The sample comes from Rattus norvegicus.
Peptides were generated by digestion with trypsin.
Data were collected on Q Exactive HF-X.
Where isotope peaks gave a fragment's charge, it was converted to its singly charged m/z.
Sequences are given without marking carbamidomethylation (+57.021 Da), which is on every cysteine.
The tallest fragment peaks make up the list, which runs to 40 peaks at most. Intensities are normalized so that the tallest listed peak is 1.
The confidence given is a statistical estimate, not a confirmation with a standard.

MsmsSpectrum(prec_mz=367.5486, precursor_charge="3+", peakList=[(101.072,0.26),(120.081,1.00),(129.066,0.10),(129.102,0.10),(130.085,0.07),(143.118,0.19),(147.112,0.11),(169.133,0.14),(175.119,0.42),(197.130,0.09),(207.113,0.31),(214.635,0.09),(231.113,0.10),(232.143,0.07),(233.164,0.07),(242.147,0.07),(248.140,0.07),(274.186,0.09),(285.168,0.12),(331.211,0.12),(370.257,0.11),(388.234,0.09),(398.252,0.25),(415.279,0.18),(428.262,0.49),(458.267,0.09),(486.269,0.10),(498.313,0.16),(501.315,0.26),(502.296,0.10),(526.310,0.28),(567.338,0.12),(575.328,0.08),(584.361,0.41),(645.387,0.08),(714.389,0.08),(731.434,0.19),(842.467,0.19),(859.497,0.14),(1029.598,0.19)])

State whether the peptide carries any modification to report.
No.

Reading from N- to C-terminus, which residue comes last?
Residue: lysine (K).

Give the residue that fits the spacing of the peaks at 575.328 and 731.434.
Spacing 156.106 -> arginine (R), residue mass 156.101.

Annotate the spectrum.
101.072 [a1], 129.102 [y1-H2O], 130.085 [y1-NH3], 147.112 [y1], 242.147 [b2], 498.313 [a4], 526.310 [b4], 575.328 [y4], 731.434 [y5], 842.467 [y6-NH3], 859.497 [y6]

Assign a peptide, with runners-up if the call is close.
{"QLQRYKHK": "probable"}

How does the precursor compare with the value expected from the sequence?
Expected m/z 367.5490; deviation -1.0 ppm.

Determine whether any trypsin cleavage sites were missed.
2 skipped, after R4 and K6.